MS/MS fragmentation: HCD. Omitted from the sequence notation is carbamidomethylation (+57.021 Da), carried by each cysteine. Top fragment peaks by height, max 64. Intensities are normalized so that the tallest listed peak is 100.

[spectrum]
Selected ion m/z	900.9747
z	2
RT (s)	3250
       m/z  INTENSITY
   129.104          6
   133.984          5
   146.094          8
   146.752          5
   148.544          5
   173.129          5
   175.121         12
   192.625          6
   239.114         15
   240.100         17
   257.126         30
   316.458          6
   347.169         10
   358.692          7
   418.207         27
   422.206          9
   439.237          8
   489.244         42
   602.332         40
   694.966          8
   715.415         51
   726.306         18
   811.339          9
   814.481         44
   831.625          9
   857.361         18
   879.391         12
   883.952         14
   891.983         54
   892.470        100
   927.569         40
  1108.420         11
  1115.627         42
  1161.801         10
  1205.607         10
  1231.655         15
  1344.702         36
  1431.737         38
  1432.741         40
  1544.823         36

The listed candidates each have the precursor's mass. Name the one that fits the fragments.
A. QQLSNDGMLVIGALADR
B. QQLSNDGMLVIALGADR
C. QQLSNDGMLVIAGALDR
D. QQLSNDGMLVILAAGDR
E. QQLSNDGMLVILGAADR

Best fit: D
Matched b and y fragment ions: 10 for A, 11 for B, 10 for C, 13 for D and 11 for E.

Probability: 0.99
Marked peaks: 175.121 y1, 347.169 y3, 418.207 y4, 489.244 y5, 602.332 y6, 715.415 y7, 814.481 y8, 927.569 y9, 1115.627 y11, 1344.702 y13, 1431.737 y14, 1544.823 y15, 257.126 b2, 239.114 b2-H2O, 240.100 b2-NH3, 439.237 b4-H2O, 726.306 b7-NH3, 1432.741 y14 iso1